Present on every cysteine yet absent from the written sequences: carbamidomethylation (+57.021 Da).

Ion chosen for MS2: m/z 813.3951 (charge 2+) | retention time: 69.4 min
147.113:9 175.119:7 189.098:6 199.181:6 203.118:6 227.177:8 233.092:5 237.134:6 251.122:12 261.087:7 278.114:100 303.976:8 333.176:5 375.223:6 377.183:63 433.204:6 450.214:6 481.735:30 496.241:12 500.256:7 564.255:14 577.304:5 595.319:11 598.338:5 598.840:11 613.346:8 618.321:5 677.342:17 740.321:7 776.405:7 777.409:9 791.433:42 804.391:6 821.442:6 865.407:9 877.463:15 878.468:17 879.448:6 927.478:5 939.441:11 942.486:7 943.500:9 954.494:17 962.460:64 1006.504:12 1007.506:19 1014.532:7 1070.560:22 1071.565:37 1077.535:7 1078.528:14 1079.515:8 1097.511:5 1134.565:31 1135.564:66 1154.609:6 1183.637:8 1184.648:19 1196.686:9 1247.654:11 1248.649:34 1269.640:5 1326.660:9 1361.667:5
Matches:
- GGGQGDSLYPVGYLDK (highly likely, 90%)
Mods: none
Chemical formula: C72H108N18O25
Theoretical neutral mass: 1624.7733 Da
Error: +1.4 ppm
Explained intensity: 11%
Bond coverage: 7 of 15
From protein: ER membrane protein complex subunit 4 (EMC4, Q3T0K8)
Location: 35-50
Order not shown by the fragments: G1-Q4, S7-L8, P10-Y13, L14-D15
Fragment assignments: y1 at 147.113 | y3 at 375.223 | y5-H2O at 577.304 | y7 at 791.433 | p-H2O++ at 804.391 | y8 at 954.494 | y10 at 1154.609 | y11 at 1269.640 | y12 at 1326.660
Probably mixed in: YNVLGAETVLNQM[+15.9949]R, charge 2, m/z 812.41; its peaks: y1 at 175.119 | b2 at 278.114 | b3 at 377.183 | y3 at 450.214 | y4 at 564.255 | b6 at 618.321 | y5 at 677.342 | y6 at 776.405 | y7 at 877.463 | y8 at 1006.504 | y9 at 1077.535 | y10 at 1134.565

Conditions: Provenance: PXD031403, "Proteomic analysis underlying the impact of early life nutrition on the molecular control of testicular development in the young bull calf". Taxon: Bos taurus. Conditions of this sample: material: testes parenchyma. The digesting enzyme was trypsin. Spectra were recorded on Q Exactive using HCD fragmentation.